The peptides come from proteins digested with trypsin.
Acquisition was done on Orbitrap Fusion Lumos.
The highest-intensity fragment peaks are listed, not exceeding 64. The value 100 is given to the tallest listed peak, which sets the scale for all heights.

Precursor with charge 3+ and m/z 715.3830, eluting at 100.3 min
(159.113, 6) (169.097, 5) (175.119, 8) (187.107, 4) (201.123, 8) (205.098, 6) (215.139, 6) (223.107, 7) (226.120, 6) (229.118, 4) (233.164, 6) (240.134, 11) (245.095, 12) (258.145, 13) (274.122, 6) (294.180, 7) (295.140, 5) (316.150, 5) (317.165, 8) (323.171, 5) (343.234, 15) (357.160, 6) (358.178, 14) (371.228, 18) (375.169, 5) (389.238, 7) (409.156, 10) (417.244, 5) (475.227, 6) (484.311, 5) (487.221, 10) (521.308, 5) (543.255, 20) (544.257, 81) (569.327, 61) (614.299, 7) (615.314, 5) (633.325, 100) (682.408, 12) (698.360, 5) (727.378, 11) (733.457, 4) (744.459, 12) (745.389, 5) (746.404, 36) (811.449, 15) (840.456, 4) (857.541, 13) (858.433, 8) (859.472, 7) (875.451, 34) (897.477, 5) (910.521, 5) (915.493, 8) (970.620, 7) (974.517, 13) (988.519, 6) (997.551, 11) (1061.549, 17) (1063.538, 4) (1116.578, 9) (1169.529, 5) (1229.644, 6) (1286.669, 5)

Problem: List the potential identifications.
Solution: LSGIIC(cam)TIGPASVEIPM(ox)IEK
Conf.: 99%

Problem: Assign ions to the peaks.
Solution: 389.238 = y3, 633.325 = y5, 317.165 = y5++, 746.404 = y6, 875.451 = y7, 974.517 = y8, 1061.549 = y9, 1229.644 = y11, 615.314 = y11++, 1286.669 = y12, 201.123 = b2, 258.145 = b3, 371.228 = b4, 484.311 = b5, 745.389 = b7, 915.493 = b9, 569.327 = y5-CH4SO, 682.408 = y6-CH4SO, 811.449 = y7-CH4SO, 858.433 = y7-NH3, 910.521 = y8-CH4SO, 997.551 = y9-CH4SO, 240.134 = b3-H2O, 727.378 = b7-H2O, 840.456 = b8-H2O, 897.477 = b9-H2O, 343.234 = a4, 159.113 = int(SV-CO), 169.097 = int(PA), 187.107 = int(SV), 215.139 = int(TI), 226.120 = int(GPA), 229.118 = int(VE), 245.095 = int(PM(ox)), 274.122 = int(IC(cam)), 316.150 = int(SVE), 357.160 = int(IC(cam)T-H2O), 358.178 = int(IPM(ox)), 375.169 = int(IC(cam)T), 487.221 = int(EIPM(ox))

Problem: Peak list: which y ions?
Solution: y3, y5, y6, y7, y8, y9, y11 and y12.

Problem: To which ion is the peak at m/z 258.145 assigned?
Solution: What appears at m/z 258.145 is b3, namely the first 3 residues (LSG), charge 1+.

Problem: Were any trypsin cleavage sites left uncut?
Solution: None.